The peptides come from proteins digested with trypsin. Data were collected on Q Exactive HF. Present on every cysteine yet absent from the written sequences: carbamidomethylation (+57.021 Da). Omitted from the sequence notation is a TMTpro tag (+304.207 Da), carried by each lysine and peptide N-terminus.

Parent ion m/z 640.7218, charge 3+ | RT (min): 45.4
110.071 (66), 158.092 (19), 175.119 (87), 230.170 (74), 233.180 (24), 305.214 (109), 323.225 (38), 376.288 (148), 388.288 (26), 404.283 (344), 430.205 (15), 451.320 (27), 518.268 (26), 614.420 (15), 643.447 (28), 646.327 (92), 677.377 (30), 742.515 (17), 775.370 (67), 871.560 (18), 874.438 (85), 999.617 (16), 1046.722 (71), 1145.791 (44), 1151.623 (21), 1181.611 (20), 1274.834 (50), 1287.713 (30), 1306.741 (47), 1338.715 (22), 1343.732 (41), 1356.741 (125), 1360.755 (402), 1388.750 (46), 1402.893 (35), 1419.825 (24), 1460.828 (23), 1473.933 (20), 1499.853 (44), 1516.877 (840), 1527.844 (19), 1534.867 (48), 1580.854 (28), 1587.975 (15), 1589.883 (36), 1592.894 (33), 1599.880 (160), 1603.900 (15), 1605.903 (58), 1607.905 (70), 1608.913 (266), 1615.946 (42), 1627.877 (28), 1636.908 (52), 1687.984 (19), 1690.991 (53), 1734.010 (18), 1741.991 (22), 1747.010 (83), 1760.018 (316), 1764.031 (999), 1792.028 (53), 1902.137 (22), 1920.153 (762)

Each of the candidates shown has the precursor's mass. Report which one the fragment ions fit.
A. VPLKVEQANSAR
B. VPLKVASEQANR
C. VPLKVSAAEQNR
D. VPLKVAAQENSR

Answer: A, VPLKVEQANSAR. Ion types: b and y; matched: 16 for A, 10 for B, 10 for C and 10 for D.

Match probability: 0.99
Labelled peaks: 1516.877 y11; 1920.153 precursor; 404.283 b1; 376.288 a1; 305.214 whole tag; 646.327 y6; 175.119 y1; 874.438 y8; 1046.722 b4; 775.370 y7; 1274.834 b6; 1306.741 y9; 1499.853 y11-NH3; 1145.791 b5; 1402.893 b7; 643.447 internal-PLK; 518.268 y5; 1419.825 y10; 1473.933 b8; 158.092 y1-NH3; 871.560 internal-PLKVE; 742.515 internal-PLKV; 999.617 internal-PLKVEQ; 614.420 b3; 430.205 y4-NH3; 1587.975 b9